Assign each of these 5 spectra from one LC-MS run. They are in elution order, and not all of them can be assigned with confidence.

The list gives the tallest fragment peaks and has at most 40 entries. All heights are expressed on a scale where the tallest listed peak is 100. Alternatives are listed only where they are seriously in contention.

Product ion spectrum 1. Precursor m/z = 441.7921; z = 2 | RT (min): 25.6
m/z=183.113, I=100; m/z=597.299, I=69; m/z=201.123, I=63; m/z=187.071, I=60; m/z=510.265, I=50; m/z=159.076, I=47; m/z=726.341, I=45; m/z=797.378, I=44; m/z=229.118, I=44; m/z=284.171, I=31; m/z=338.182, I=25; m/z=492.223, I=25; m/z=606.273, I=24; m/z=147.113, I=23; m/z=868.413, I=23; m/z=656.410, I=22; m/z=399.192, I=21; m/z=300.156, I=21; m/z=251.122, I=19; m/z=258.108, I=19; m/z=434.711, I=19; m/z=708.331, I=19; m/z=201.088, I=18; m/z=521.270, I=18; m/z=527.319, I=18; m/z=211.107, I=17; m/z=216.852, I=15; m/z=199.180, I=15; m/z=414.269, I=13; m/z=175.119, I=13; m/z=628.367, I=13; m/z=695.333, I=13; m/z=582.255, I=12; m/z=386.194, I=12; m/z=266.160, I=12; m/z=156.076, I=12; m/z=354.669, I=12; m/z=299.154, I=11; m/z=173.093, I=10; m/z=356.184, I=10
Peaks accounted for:
147.113 y1
199.180 a2
414.269 y4
656.410 y6
Call: ILNKPGLK [toss-up]

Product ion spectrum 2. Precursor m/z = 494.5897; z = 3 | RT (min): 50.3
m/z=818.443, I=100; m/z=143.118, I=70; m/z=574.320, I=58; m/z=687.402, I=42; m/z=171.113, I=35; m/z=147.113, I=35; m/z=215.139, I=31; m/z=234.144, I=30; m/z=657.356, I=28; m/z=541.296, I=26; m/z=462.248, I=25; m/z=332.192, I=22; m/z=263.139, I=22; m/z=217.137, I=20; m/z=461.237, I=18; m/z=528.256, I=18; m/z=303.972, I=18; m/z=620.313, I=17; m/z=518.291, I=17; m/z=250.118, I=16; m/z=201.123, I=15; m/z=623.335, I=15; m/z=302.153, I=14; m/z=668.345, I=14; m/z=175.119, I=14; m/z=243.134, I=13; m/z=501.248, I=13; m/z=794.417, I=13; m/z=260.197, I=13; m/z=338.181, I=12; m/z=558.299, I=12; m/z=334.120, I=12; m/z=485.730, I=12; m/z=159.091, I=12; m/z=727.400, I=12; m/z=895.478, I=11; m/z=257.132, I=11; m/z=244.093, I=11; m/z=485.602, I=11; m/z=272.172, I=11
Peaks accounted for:
175.119 y1
215.139 a2
243.134 b2
528.256 y8^2+
620.313 y10^2+
668.345 y5
895.478 y7
Call: LEALC(cam)NIHENIR [very likely]
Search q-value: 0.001; Order taken from the database: L1-E2, A3-L4, N6-I7, H8-I11
Probably co-isolated: AVMLLEGQK [z=2] - y1 147.113, b2 171.113, b3 302.153, y3 332.192, y4 461.237, y5 574.320, y6 687.402, y7 818.443

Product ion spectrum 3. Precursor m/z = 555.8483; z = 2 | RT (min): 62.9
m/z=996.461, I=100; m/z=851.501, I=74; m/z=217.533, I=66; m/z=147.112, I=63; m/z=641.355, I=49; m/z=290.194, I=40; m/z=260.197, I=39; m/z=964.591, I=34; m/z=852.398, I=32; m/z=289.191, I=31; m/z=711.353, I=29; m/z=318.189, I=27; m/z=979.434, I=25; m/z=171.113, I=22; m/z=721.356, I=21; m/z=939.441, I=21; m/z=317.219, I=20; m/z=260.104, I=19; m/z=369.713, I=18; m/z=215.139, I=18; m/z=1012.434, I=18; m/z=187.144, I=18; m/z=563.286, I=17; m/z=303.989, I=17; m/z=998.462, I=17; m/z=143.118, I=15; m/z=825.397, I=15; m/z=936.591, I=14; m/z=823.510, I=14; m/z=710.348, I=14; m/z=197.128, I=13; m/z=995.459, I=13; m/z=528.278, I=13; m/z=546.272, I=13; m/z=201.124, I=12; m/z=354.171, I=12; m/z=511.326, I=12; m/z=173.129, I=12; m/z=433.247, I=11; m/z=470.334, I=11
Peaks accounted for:
147.112 y1
260.197 y2
369.713 b6^2+
470.334 y4
528.278 b4
641.355 b5
823.510 a7
851.501 b7
936.591 y8-H2O
964.591 b8
Call: RLEEIPLIK [likely]

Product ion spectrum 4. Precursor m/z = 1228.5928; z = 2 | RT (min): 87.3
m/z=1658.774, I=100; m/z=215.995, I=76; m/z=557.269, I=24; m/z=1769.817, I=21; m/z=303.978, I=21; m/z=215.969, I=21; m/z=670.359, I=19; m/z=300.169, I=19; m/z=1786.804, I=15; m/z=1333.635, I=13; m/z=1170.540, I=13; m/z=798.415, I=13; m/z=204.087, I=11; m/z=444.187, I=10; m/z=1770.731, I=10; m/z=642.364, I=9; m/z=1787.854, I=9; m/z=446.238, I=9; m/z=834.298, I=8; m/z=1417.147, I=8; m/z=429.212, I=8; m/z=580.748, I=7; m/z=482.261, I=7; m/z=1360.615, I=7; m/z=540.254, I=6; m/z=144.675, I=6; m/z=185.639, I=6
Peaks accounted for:
300.169 b2
429.212 b3
444.187 internal WEQ
482.261 y4
540.254 b4-NH3
557.269 b4
642.364 a5
670.359 b5
798.415 b6
1170.540 y10
1333.635 y11
1658.774 y14
1769.817 y15-NH3
1786.804 y15
Call: IWEQIQPDLYTNDVC(cam)VATYK [very likely]
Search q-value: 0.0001; Order taken from the database: I1-W2, P7-L9, T11-V16, A17-K20

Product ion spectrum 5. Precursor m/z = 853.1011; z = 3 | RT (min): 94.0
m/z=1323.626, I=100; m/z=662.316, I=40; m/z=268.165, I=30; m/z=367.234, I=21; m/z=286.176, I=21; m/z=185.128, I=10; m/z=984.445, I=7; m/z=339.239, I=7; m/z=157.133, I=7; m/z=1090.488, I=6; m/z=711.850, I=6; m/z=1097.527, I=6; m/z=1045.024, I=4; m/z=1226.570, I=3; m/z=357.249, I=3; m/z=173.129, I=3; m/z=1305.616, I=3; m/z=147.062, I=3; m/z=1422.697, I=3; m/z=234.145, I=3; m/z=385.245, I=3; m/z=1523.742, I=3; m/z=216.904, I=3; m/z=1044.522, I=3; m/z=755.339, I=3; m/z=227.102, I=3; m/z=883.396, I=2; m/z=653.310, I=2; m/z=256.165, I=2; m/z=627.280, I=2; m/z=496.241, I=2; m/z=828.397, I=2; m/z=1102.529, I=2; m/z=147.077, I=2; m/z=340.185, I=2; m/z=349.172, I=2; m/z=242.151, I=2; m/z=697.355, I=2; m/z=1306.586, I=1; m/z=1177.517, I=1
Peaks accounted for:
157.133 a2
185.128 b2
256.165 b3
697.355 y6-NH3
1044.522 y17^2+
1045.024 y17^2+ 13C
Call: AIAVDPIQGNLYWTDWNREAPK [toss-up]

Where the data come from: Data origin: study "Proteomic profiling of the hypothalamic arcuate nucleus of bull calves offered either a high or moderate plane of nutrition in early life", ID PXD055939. The sample was sourced from Bos taurus. Experimental condition: material: hypothalamic arcuate nucleus. Proteins were cut into peptides with trypsin. The mass spectrometer used was Q Exactive HF, with HCD as the fragmentation method.